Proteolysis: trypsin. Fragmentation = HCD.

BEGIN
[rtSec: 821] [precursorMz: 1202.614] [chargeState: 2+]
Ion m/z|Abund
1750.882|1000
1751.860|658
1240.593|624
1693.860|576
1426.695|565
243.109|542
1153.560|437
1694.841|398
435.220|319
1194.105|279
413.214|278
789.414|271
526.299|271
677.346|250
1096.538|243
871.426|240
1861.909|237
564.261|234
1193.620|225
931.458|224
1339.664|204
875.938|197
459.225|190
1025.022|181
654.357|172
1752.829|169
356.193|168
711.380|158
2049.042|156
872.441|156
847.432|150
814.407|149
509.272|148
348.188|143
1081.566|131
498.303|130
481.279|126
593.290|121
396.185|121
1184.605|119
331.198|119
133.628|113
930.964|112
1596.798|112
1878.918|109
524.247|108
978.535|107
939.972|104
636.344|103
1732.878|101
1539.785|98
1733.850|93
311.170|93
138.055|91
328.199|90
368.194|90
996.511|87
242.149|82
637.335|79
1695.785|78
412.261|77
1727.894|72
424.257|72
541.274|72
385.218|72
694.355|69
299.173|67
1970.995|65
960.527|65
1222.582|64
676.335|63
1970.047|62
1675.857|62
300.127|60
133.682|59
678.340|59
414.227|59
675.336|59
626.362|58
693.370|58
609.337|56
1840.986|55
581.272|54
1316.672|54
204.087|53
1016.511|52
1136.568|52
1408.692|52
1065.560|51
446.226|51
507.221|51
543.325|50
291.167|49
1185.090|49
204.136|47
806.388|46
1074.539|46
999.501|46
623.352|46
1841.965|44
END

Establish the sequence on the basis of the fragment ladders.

The precursor, m/z 1202.614 with charge state 2+, has neutral mass 2403.213 Da.

y series, reading in from the C-terminus, initial value water plus a proton (19.018):
y2 204.136: +185.118 = tentatively G + K, order unknown
y3 291.167: +87.031 = S
y4 348.188: +57.021 = G
y5 435.220: +87.032 = S
y6 564.261: +129.041 = E
y7 677.346: +113.085 = L/I
y8 814.407: +137.061 = H
y9 871.426: +57.019 = G
y11 1096.538: +225.112 = tentatively P + Q, order unknown
y12 1153.560: +57.022 = G
y13 1240.593: +87.033 = S
y14 1339.664: +99.071 = V
y15 1426.695: +87.031 = S
y16 1539.785: +113.090 = L/I
y17 1596.798: +57.013 = G
y18 1693.860: +97.062 = P
y19 1750.882: +57.022 = G
y 2049.042: +298.160 = an open gap
Delta (MH+ - last y): 355.18 = an open gap

b ions, from the N-terminus, starting at a proton (1.007):
b 243.109: +242.102 = tentatively N + Q, order unknown
b 356.193: +113.084 = L/I
b 413.214: +57.021 = G
b 526.299: +113.085 = L/I
b 654.357: +128.058 = Q
b 711.380: +57.023 = G
b 978.535: +267.155 = an open gap
b 1065.560: +87.025 = S

The steps fix [242.102]LGLQGPGLSVSG[225.112]GHLESGS[185.118], where a mass stands for residues that they leave open. L = Leu or Ile.

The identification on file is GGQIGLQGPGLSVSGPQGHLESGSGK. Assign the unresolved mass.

242.102: GGQ, 242.102 by calculation
225.112: PQ, 225.111 by calculation
185.118: GK, 185.116 by calculation
Its calculated mass is 2403.214 Da, and the precursor gives 2403.213.

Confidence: 0.99
Fragment matches:
ion	m/z
y2	204.136
internal QI	242.149
b3	243.109
y3	291.167
internal GQI	299.173
a4	328.199
y4	348.188
b4	356.193
a5	385.218
b5-NH3	396.185
b5	413.214
y5	435.220
a6	498.303
b6-NH3	509.272
b6	526.299
y6	564.261
a7	626.362
b7-H2O	636.344
b7-NH3	637.335
b7	654.357
y7	677.346
b8-H2O	693.370
b8-NH3	694.355
b8	711.380
y8	814.407
y18 2+	847.432
y9	871.426
y19 2+	875.938
y20-H2O 2+	930.964
y20-NH3 2+	931.458
y20 2+	939.972
b11-H2O	960.527
b11	978.535
y21 2+	996.511
y22-NH3 2+	1016.511
y22 2+	1025.022
b12	1065.560
y23 2+	1081.566
y11	1096.538
y12	1153.560
precursor-H2O 2+	1193.620
precursor-NH3 2+	1194.105
y13-H2O	1222.582
y13	1240.593
y14	1339.664
y15-H2O	1408.692
y15	1426.695
y16	1539.785
y17	1596.798
y18-H2O	1675.857
y18	1693.860
b19	1727.894
y19-H2O	1732.878
y19-NH3	1733.850
y19	1750.882
b20	1840.986
y20-NH3	1861.909
y20	1878.918
y22	2049.042